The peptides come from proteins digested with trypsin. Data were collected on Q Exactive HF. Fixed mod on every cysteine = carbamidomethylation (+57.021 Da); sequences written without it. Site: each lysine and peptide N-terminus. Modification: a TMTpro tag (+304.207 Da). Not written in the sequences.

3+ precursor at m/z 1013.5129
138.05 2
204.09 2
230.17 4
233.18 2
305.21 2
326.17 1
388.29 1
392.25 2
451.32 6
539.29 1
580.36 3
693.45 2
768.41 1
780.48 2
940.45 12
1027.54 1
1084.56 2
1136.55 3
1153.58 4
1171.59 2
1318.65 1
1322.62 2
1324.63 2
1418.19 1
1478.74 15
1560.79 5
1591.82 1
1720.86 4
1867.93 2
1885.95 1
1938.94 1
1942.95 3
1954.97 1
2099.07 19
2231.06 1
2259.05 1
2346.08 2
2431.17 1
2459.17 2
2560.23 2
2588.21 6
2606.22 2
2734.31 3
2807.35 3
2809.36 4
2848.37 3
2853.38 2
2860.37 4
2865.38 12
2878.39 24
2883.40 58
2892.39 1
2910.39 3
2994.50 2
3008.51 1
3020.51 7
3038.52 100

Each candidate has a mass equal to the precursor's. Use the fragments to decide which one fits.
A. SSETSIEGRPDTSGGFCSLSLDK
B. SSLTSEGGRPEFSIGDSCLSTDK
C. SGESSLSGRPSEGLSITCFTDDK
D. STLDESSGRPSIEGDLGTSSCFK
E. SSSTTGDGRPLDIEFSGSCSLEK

E, peptide SSSTTGDGRPLDIEFSGSCSLEK. Matched b and y ion counts: 5 for A, 7 for B, 5 for C, 5 for D and 25 for E.

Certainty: 99%
Peak labels: 451.32 y(1) | 580.36 y(2) | 693.45 y(3) | 780.48 y(4) | 1027.54 y(6) | 1084.56 y(7) | 1171.59 y(8) | 1318.65 y(9) | 1560.79 y(11) | 1885.95 y(14) | 2099.07 y(16) | 2560.23 y(21) | 392.25 b(1) | 768.41 b(5) | 940.45 b(7) | 1153.58 b(9) | 1478.74 b(12) | 1591.82 b(13) | 1720.86 b(14) | 1867.93 b(15) | 1954.97 b(16) | 2259.05 b(19) | 2346.08 b(20) | 2459.17 b(21) | 2588.21 b(22) | 1136.55 b(9)-NH3 | 2231.06 a(19) | 2431.17 a(21) | 3038.52 prec | 326.17 int. PLD | 305.21 cleaved tag